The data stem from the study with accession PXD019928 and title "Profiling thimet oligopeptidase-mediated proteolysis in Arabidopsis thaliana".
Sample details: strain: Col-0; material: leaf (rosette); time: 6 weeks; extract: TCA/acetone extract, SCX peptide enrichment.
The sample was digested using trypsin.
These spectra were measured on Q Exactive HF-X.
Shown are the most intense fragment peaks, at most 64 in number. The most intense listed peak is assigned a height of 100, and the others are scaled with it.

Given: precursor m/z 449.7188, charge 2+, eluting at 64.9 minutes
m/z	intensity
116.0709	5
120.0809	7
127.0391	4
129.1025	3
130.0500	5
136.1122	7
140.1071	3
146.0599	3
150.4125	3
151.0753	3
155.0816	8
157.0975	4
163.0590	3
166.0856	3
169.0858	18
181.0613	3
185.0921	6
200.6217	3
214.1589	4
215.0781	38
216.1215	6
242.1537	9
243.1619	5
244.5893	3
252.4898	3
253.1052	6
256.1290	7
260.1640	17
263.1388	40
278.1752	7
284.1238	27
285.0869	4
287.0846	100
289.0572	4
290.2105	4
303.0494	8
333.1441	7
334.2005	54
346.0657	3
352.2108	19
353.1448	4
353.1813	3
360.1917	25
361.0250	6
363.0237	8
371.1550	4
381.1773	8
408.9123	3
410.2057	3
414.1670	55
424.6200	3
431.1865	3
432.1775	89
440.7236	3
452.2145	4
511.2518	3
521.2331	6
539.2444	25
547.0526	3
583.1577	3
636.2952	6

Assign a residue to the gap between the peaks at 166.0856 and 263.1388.
The step is 97.0532; proline (P) has residue mass 97.0528 and matches it.

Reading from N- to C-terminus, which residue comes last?
Phenylalanine, written F.

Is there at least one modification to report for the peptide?
No reportable modification.

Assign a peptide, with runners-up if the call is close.
SPAPGEPPF (confidence 99%)

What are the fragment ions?
120.0809 [Imm-F] | 157.0975 [a2] | 166.0856 [y1] | 185.0921 [b2] | 256.1290 [b3] | 263.1388 [y2] | 353.1813 [b4] | 360.1917 [y3] | 410.2057 [b5] | 511.2518 [a6] | 521.2331 [b6-H2O] | 539.2444 [b6] | 636.2952 [b7]

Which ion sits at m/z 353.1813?
m/z 353.1813 is due to b4, that is, the first 4 residues (SPAP), charge 1+.